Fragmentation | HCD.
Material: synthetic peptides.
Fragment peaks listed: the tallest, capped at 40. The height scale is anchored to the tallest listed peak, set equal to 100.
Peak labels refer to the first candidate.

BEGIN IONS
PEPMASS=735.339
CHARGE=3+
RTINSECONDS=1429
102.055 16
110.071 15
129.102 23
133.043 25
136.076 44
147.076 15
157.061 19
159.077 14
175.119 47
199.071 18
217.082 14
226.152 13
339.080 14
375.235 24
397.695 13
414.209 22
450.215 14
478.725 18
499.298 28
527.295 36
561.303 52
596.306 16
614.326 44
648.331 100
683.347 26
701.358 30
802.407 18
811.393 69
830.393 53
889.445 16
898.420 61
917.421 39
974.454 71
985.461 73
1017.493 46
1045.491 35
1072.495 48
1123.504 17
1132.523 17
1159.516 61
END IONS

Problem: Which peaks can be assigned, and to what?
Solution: y6 = 648.331, y9 = 985.461, b10 = 974.454, y7 = 811.393, y8 = 898.420, y11 = 1159.516, b8 = 830.393, y5 = 561.303, y10 = 1072.495, y1 = 175.119, a11 = 1017.493, imm Y = 136.076, b6 = 614.326, b5 = 527.295, b11 = 1045.491, b7 = 701.358, a5 = 499.298, b7-H2O = 683.347, y3 = 375.235, b4 = 414.209, a8 = 802.407, int(SE-H2O) = 199.071, b10-H2O++ = 478.725, b12 = 1132.523, imm E = 102.055, int(SE) = 217.082, int(AS) = 159.077, b9-H2O++ = 450.215

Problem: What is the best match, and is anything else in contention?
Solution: {"REGALSSESGASSSSYSGESLR": "99%"}

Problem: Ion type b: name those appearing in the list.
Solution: b4, b5, b6, b7, b8, b10, b11 and b12.